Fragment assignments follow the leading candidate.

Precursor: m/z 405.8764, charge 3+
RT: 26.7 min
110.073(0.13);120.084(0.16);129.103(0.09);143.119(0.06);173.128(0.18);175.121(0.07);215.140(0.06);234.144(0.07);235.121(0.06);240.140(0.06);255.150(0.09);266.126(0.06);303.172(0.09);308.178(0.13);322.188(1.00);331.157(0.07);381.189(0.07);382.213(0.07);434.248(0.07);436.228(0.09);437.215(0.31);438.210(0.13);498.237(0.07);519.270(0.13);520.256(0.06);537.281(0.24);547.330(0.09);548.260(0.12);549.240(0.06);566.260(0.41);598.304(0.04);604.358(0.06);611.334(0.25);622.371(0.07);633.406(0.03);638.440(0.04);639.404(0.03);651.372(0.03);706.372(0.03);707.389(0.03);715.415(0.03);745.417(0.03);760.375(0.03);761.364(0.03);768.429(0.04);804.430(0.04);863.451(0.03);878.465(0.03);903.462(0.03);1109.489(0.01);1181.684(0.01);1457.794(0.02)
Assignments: 175.121 is y1; 322.188 is y2; 437.215 is y3; 566.260 is y4; 436.228 is b4; 537.281 is b5; 549.240 is y4-NH3; 519.270 is b5-H2O; 520.256 is b5-NH3; 143.119 is a2; 215.140 is int(TI); 266.126 is int(HQ); 110.073 is immonium H
Candidates, best first:
1) GLHQTIEDFR 99%
Molecular formula: C53H82N16O17
Theoretical neutral mass: 1214.6044 Da
Precursor mass error: +2.5 ppm
Explained intensity: 51%
Bond coverage: 6 of 9
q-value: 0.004
Residues whose order the peaks leave open: G1-Q4

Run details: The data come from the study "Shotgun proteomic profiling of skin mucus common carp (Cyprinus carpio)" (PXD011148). The sample under study is from Cyprinus carpio. Sample details: material: skin mucus; treatment: Ichthyophthirius multifiliis exposure by cohabitation; time: 1 day post-exposure; group: exposed 1 day. Protease used: trypsin. The peptides were measured on TripleTOF 5600.